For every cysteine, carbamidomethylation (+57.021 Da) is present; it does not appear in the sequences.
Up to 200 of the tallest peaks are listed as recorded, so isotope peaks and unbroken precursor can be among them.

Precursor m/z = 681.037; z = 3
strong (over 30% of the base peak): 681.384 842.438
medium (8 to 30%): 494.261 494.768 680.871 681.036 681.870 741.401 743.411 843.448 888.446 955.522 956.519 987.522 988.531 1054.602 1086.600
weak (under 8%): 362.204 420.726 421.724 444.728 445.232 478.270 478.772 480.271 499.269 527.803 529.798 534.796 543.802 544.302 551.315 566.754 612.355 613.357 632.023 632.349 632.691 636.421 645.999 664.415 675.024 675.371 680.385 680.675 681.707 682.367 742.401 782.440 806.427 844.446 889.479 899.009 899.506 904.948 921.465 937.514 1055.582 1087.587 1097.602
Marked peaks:
| m/z | ion |
|---|---|
| 362.204 | y4 |
| 499.269 | y5 |
| 612.355 | y6 |
| 741.401 | y7 |
| 842.438 | y8 |
| 421.724 | y8^2 |
| 955.522 | y9 |
| 478.270 | y9^2 |
| 1054.602 | y10 |
| 527.803 | y10^2 |
| 806.427 | y15^2 |
| 899.009 | y17^2 |
| 632.023 | y18^3 |
| 888.446 | b8 |
| 444.728 | b8^2 |
| 987.522 | b9 |
| 494.261 | b9^2 |
| 1086.600 | b10 |
| 543.802 | b10^2 |
| 937.514 | y9-H2O |
| 534.796 | b10-H2O^2 |
| 675.024 | prec-H2O^3 |
| 675.371 | prec-NH3^3 |
| 445.232 | b8^2 M+1 |
| 478.772 | y9^2 M+1 |
| 544.302 | b10^2 M+1 |
| 613.357 | y6 M+1 |
| 742.401 | y7 M+1 |
| 843.448 | y8 M+1 |
| 844.446 | y8 M+2 |
| 899.506 | y17^2 M+1 |
| 956.519 | y9 M+1 |
| 988.531 | b9 M+1 |
Candidate: FPGKDTLEVVLTELHAGSK
Posterior probability: 0.99
Formula: C92H149N23O29 | Monoisotopic mass: 2040.0892 Da | Matched intensity: 51% | Backbone bonds with an ion: 11 of 18 | Species: Myxococcus xanthus | Precursor neutral mass: 2040.089 Da

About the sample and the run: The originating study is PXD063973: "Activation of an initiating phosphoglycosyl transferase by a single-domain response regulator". Organism of origin: Myxococcus xanthus DK 1622. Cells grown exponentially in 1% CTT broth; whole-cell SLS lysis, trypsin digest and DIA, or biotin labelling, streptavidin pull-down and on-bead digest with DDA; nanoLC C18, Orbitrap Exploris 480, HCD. The digesting enzyme was trypsin. Instrument and fragmentation method: Orbitrap Exploris 480, HCD.